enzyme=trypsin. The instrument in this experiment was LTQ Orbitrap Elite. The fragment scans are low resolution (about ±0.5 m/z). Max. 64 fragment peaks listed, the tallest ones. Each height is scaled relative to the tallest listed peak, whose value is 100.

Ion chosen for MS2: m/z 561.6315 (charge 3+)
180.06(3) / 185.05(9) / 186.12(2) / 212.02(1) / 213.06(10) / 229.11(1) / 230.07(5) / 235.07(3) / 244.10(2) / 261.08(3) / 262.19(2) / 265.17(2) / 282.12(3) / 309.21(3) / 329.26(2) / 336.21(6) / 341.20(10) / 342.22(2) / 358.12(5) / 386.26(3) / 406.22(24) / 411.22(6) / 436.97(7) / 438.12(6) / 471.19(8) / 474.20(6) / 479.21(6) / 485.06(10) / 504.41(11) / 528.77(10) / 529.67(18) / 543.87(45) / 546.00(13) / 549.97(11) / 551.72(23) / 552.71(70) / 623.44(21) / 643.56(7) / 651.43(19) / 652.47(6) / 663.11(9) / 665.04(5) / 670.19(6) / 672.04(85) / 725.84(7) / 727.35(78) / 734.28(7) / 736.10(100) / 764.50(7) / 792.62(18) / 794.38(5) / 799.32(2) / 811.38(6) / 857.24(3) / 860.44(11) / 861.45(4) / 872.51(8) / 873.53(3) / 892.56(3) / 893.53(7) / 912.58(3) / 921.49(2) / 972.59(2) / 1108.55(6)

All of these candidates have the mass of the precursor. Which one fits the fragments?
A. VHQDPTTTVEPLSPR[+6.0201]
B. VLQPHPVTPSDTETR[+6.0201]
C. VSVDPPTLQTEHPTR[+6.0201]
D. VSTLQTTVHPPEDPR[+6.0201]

VLQPHPVTPSDTETR[+6.0201], listed as B. b and y ions matched in the spectrum: 2 for A, 20 for B, 4 for C and 2 for D.

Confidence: 99%
Labelled peaks: y13++ 736.10, y12++ 672.04, y13-NH3++ or y13-H2O++ 727.35, y7++ 406.22, y11++ 623.44, y14++ 792.62, y10-H2O++ 546.00, b10++ or y14+++ 528.77, b9++ or y13-H2O+++ 485.06, b2+ 213.06, b3+ 341.20, a2+ 185.05, y12-H2O++ or y12-NH3++ 663.11, b8+ 872.51, b8++ 436.97, y7+ 811.38, y3+ 411.22, y10+ 1108.55, y8+ 912.58, b8+ iso1 873.53, b7++ 386.26, y2+ 282.12